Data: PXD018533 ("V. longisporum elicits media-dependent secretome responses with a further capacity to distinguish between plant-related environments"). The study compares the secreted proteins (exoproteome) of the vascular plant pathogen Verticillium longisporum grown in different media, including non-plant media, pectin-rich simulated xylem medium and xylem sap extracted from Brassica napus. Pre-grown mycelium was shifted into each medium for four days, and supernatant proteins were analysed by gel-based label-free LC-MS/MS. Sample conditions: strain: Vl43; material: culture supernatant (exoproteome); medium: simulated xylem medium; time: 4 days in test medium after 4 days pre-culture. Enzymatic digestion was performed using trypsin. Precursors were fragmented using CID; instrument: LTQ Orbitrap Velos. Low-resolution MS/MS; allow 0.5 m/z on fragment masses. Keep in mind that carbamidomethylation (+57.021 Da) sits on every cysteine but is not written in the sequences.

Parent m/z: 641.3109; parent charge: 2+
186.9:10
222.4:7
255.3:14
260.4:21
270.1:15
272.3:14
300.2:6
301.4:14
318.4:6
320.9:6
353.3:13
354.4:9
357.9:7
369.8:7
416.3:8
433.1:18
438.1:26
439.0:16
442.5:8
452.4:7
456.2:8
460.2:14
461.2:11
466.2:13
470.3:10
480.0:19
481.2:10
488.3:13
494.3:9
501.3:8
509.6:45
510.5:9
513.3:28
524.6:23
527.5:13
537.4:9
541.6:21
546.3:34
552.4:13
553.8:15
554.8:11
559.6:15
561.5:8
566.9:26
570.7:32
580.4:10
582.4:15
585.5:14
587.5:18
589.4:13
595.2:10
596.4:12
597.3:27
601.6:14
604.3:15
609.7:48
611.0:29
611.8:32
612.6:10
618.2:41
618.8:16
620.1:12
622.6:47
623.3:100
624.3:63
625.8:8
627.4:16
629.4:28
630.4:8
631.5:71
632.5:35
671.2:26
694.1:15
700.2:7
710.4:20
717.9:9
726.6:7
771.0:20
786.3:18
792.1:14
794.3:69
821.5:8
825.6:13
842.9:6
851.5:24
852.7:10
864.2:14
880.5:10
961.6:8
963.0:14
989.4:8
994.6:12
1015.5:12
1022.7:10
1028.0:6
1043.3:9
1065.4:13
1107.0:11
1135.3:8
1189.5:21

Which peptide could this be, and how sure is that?
TDATVTFGMGPGK
Conf.: 99%

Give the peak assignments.
301.4: y3
546.3: y6
794.3: y8
994.6: y10
1065.4: y11
488.3: b5
589.4: b6
1135.3: b12
270.1: b3-H2O
470.3: b5-H2O
460.2: a5

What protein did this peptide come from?
Superoxide dismutase [Mn], mitochondrial (BN1708_008329, A0A0G4N325), residues 872 to 884; it is shared, with other genes numbering 5.